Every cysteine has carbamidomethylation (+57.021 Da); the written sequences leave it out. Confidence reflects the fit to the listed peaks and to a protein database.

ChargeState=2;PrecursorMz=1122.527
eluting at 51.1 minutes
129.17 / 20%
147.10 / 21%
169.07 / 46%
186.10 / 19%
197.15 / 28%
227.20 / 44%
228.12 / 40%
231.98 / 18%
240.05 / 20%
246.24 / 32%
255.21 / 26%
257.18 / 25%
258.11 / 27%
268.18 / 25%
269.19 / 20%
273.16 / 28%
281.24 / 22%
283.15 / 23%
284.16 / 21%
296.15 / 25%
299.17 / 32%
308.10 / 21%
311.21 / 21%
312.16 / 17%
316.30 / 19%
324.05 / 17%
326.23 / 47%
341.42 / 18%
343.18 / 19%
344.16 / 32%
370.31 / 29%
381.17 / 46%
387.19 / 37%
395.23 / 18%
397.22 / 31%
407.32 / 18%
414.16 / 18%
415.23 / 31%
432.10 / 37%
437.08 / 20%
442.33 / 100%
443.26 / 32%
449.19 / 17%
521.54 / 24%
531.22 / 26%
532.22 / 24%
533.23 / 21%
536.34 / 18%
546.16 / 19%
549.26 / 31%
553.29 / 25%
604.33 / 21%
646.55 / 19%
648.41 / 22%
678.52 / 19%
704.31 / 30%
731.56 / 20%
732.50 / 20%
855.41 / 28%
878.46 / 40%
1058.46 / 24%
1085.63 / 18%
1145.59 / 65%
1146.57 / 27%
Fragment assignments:
mz,ion
147.10,y1
246.24,y2
442.33,y4
878.46,y7
1145.59,y10
273.16,b4
344.16,b5
415.23,b6
129.17,y1-H2O
255.21,b4-H2O
326.23,b5-H2O
397.22,b6-H2O
855.41,b11-H2O
387.19,a6
443.26,y4 M+1
1146.57,y10 M+1
Best match: ASGGAACSGPGPEPAVFCEPVVK
Conf.: strong, 90%
Modified residues: only the fixed ones; Molecular formula: C96H150N26O32S2; Theoretical neutral mass: 2243.0351 Da; Share of listed intensity explained: 34%; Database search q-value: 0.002; Organism: Homo sapiens; Termini: one end was not made by the enzyme; Order taken from the database: A1-G4, C7-E13, P14-V16, F17-E19, P20-V21

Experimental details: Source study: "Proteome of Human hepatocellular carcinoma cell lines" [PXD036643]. Organism(s): Homo sapiens. Sample details: run type: fraction series; strain: HCCLM3; material: cultured cells; health: hepatocellular carcinoma; medium: DMEM with 10% fetal bovine serum; extract: whole-cell lysate tryptic peptides, high-pH reversed-phase fractionated; fraction: 3. Peptides were generated by digestion with trypsin. Instrument used: Q Exactive HF. Fragmentation used: HCD. Low-resolution MS/MS; allow 0.5 m/z on fragment masses.